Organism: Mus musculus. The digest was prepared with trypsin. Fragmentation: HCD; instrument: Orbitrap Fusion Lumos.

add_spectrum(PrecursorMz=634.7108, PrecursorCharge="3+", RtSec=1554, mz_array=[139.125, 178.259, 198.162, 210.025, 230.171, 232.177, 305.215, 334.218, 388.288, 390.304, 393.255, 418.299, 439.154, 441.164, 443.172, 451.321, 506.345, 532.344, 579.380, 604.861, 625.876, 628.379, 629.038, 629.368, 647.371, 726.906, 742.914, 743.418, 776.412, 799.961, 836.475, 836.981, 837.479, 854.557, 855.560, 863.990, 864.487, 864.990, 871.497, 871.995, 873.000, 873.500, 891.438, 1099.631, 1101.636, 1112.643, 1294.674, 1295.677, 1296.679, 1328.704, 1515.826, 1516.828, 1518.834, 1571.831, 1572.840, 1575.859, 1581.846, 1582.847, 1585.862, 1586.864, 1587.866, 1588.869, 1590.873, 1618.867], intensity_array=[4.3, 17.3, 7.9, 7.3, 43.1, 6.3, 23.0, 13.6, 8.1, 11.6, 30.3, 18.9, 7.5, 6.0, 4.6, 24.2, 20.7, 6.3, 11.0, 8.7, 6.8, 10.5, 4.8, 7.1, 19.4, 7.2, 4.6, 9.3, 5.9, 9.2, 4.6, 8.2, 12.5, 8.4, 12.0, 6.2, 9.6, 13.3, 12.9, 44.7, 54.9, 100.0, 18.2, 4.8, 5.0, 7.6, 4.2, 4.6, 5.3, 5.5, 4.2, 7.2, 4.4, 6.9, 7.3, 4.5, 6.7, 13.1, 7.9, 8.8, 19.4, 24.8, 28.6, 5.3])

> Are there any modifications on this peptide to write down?
Yes; a TMTpro tag on the N-terminus, a TMTpro tag on K6 and a TMTpro tag on K8.

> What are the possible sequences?
[+304.2071]-INDEDK[+304.2071]QK[+304.2071], 99%

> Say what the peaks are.
m/z 451.32: y1
m/z 579.38: y2
m/z 506.35: y3(2+)
m/z 628.38: y5(2+)
m/z 742.91: y7(2+)
m/z 418.30: b1
m/z 532.34: b2
m/z 647.37: b3
m/z 776.41: b4
m/z 891.44: b5
m/z 390.30: a1
m/z 629.04: precursor-17(3+)
m/z 305.22: tag ion
m/z 629.37: precursor-17(3+) M+1